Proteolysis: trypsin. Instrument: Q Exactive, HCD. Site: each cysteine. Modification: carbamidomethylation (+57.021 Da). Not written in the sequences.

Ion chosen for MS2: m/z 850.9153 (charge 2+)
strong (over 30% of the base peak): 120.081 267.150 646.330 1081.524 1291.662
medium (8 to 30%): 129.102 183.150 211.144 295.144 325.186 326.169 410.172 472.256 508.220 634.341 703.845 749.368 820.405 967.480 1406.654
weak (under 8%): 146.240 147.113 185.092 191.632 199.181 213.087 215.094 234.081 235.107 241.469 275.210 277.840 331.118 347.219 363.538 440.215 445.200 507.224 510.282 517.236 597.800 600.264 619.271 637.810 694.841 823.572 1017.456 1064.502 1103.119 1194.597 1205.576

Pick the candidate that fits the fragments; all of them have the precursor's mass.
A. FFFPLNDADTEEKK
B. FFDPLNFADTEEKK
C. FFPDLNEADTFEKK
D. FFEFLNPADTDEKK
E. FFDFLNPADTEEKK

B - FFDPLNFADTEEKK. In terms of matched b and y ions, the counts are 8 for A, 15 for B, 10 for C, 5 for D and 11 for E.

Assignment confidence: 99%
Ion assignments: 147.113 = y1 | 275.210 = y2 | 634.341 = y5 | 749.368 = y6 | 820.405 = y7 | 967.480 = y8 | 1081.524 = y9 | 1194.597 = y10 | 597.800 = y10^2 | 1291.662 = y11 | 646.330 = y11^2 | 703.845 = y12^2 | 295.144 = b2 | 410.172 = b3 | 507.224 = b4 | 129.102 = y1-H2O | 1064.502 = y9-NH3 | 637.810 = y11-NH3^2 | 694.841 = y12-H2O^2 | 267.150 = a2 | 183.150 = PL-CO internal | 185.092 = DP-CO internal | 211.144 = PL internal | 213.087 = DP internal | 325.186 = PLN internal | 326.169 = DPL internal | 440.215 = DPLN internal | 472.256 = PLNF internal | 120.081 = imm. F